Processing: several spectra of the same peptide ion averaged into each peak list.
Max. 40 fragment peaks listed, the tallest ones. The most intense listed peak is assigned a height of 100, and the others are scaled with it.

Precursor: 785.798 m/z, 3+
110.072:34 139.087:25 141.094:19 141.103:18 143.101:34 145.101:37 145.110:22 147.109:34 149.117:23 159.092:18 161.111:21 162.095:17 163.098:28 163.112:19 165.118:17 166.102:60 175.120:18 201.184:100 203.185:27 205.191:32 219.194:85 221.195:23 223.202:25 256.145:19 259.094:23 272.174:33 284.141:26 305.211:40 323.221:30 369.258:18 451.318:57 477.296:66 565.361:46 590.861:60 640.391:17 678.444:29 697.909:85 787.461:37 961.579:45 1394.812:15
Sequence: [iTRAQ8plex]-K[iTRAQ8plex]TDLNVDPWINK[iTRAQ8plex] 99%
Modifications: an iTRAQ 8-plex tag on the N-terminus, an iTRAQ 8-plex tag on K1 and an iTRAQ 8-plex tag on K12
Monoisotopic mass: 2354.3726 Da
Matched intensity: 36%
Taxon: Escherichia coli
Order not shown by the fragments: T2-D3, L4-N5, P8-W9
Identified fragments: W immonium = 159.092, whole tag = 305.211, b1²⁺ = 369.258, y1 = 451.318, b3²⁺ = 477.296, y2 = 565.361, b5²⁺ = 590.861, b6²⁺ = 640.391, y3 = 678.444, b7²⁺ = 697.909, y5 = 961.579, b7 = 1394.812

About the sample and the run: Material from Escherichia coli was analysed. Fragmentation method: HCD.